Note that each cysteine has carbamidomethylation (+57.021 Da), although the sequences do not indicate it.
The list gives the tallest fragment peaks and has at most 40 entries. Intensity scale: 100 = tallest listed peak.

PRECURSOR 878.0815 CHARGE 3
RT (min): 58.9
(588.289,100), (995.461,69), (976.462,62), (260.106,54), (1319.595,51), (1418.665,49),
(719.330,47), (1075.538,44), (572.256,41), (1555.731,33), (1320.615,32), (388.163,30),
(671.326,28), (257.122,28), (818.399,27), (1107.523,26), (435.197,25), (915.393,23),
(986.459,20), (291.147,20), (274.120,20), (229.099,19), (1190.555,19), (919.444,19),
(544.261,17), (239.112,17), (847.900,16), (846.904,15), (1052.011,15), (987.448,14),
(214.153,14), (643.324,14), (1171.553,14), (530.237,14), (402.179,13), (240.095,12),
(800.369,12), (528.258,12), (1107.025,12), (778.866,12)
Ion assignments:
588.289 y6+
719.330 y7+ +M
818.399 y8+ +V
919.444 y9+ +T
976.462 y10+ +G
1075.538 y11+ +V
1190.555 y12+ +D
1319.595 y13+ +E
1418.665 y14+ +V
1555.731 y15+ +H
846.904 y16++ +H
995.461 y19++ +PAE
1052.011 y20++ +L
274.120 b3+ +AAM
402.179 b4+ +Q
530.237 b5+ +Q
643.324 b6+ +L
986.459 y19-H2O++
1107.025 y21-H2O++
1107.523 y21-NH3++
1171.553 y22-NH3++
229.099 int(MP)
257.122 int(QQ)
260.106 int(MQ)
388.163 int(MQQ)
435.197 int(PAEH)
572.256 int(PAEHH)
671.326 int(PAEHHV)
Sequence: AAMQQLPAEHHVEDVGTVMPGMAGR
Conf.: almost certain, 99%
Elemental formula: C110H178N34O35S3; Monoisotopic mass: 2631.2356 Da; Precursor error: -4.9 ppm; Matched intensity: 82%; Backbone bonds with an ion: 15 of 24; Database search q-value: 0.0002; From protein: 2-dehydropantoate 2-reductase (NITMOv2_2466, A0A0K2GDD7); Protein positions: 325-349; Residues the ladder does not order: A1-M3, P7-E9, P20-R25

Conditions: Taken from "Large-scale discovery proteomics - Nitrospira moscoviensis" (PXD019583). The sample originates from Nitrospira moscoviensis. Sample details: run type: fraction series; strain: M-1; genome: NZ_CP011801.1; material: cells; medium: NOB mineral salts medium with nitrite; setting: membrane bioreactor, steady state; extract: soluble protein fraction, high pH reversed-phase fractionated; fraction: high pH fraction 5. Proteolysis: trypsin. Tandem mass spectra were obtained on Q Exactive.